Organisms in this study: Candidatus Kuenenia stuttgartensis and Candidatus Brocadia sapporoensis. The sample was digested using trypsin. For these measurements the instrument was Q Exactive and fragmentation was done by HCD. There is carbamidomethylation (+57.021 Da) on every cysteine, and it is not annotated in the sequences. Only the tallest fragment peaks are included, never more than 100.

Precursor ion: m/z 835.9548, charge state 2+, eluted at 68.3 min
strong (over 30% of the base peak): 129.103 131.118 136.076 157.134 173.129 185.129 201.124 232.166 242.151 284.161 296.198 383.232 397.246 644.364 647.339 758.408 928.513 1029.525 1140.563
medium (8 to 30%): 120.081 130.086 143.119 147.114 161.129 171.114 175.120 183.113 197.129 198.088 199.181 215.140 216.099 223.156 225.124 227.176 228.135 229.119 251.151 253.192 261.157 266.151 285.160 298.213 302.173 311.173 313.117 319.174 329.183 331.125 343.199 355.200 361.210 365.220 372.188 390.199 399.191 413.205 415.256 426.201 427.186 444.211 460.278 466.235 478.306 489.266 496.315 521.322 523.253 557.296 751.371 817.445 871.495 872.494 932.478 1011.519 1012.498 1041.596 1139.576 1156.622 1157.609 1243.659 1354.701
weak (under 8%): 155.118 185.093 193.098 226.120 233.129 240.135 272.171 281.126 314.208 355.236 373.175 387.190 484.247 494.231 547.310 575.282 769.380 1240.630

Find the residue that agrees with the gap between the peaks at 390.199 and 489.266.
The gap comes to 99.067. The residue that fits is valine (V), residue mass 99.068.

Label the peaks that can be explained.
y1: 147.114
y2: 261.157
y3: 390.199
y4: 489.266
y6: 647.339
y8: 817.445
y9: 932.478
y10: 1029.525
b2: 201.124
b3: 314.208
b4: 415.256
y1-H2O: 129.103
y1-NH3: 130.086
y3-H2O: 372.188
y3-NH3: 373.175
y10-H2O: 1011.519
y10-NH3: 1012.498
y11-H2O: 1139.576
y11-NH3: 1140.563
b2-H2O: 183.113
b3-H2O: 296.198
b4-H2O: 397.246
b5-H2O: 496.315
a2: 173.129
int GIG: 228.135
int SIT-H2O: 284.161
int SIT: 302.173
int TVQ-H2O: 311.173
int TVQ: 329.183
int GTVE: 387.190
int TVEN: 444.211

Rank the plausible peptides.
LSITVQPN[Deamidated]GIGTVENK (99%)

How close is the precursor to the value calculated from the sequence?
Error in ppm: +3.8 (calculated m/z 835.9516).

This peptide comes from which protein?
DUF11 domain-containing protein (KSMBR1_1738, A0A2C9CHK8, Kuenenia stuttgartiensis), residues 392 to 407 (shared; other genes: 1).

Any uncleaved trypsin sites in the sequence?
Missed cleavages: none.

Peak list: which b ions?
b2, b3 and b4.